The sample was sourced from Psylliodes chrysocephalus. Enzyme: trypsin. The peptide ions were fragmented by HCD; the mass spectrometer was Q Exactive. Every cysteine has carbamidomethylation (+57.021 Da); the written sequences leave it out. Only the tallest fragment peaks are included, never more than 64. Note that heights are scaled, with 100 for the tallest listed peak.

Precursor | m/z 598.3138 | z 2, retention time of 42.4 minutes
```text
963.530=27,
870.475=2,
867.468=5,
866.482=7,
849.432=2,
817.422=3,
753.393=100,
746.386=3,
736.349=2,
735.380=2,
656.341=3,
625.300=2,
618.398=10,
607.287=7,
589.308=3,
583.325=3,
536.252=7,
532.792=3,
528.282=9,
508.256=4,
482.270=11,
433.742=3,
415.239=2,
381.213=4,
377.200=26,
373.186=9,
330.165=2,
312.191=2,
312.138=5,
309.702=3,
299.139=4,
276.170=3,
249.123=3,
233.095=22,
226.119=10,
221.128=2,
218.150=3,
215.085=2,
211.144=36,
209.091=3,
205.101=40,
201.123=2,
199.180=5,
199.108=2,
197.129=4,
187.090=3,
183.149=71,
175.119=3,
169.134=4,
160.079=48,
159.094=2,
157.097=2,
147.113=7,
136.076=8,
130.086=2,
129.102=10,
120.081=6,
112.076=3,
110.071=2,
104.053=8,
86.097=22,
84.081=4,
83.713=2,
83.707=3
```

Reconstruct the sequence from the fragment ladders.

Precursor: m/z 598.3138; charge: 2+; neutral mass: 1194.613 Da.

y series, C-terminal end first, starting from the mass of water plus a proton (19.018):
y1 147.113: +128.095 = K
y2 218.150: +71.037 = A
y3 381.213: +163.063 = Y
y4 528.282: +147.069 = F
y5 656.341: +128.059 = Q
y6 753.393: +97.052 = P
y7 866.482: +113.089 = L/I
y8 963.530: +97.048 = P
MH+ - last y ion: 232.09 = a gap consistent with M + T

These steps get as far as <232.09>PLPQFYAK, leaving the gaps open. Read L as L or I.

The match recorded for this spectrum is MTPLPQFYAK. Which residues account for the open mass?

232.09: MT, 232.088 by calculation
The peptide's calculated mass is 1194.611 Da.

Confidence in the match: 99%
Fragment annotation:
147.113	y1
218.150	y2
381.213	y3
528.282	y4
656.341	y5
753.393	y6
377.200	y6++
866.482	y7
433.742	y7++
963.530	y8
482.270	y8++
532.792	y9++
233.095	b2
129.102	y1-H2O
130.086	y1-NH3
201.123	y2-NH3
215.085	b2-H2O
312.138	b3-H2O
205.101	a2
589.308	precursor-H2O++
183.149	int. PL-CO
199.108	int. TP
211.144	int. PL
226.119	int. PQ
312.191	int. TPL
373.186	int. PQF
536.252	int. PQFY
583.325	int. PLPQF
607.287	int. PQFYA
746.386	int. PLPQFY
84.081	immonium K-NH3
86.097	immonium L/I
104.053	immonium M
120.081	immonium F
136.076	immonium Y